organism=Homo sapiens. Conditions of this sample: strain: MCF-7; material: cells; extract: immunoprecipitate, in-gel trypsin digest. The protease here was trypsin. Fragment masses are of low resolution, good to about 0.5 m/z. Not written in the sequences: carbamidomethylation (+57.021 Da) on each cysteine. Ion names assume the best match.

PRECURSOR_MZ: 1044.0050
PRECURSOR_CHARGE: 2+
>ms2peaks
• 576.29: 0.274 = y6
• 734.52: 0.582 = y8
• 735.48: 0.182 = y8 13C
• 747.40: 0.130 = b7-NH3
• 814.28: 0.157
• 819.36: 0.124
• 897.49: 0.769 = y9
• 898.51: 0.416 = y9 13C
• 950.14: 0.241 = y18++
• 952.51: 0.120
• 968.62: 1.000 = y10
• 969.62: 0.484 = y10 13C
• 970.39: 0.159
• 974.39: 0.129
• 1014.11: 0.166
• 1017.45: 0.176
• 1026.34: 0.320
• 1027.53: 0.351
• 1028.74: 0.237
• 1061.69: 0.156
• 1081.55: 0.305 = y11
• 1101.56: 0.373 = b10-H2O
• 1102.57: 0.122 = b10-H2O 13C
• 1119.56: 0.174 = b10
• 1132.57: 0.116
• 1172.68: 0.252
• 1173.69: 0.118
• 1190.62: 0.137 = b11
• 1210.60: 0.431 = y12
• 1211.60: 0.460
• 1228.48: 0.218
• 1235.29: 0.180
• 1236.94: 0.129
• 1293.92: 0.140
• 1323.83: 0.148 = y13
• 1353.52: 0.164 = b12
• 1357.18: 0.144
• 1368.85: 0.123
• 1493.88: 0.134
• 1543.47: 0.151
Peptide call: TSVSGNW[+31.9898]IEIAYGTSSGAVR - 0.35; else something else - 0.65
Precursor neutral mass: 2085.995 Da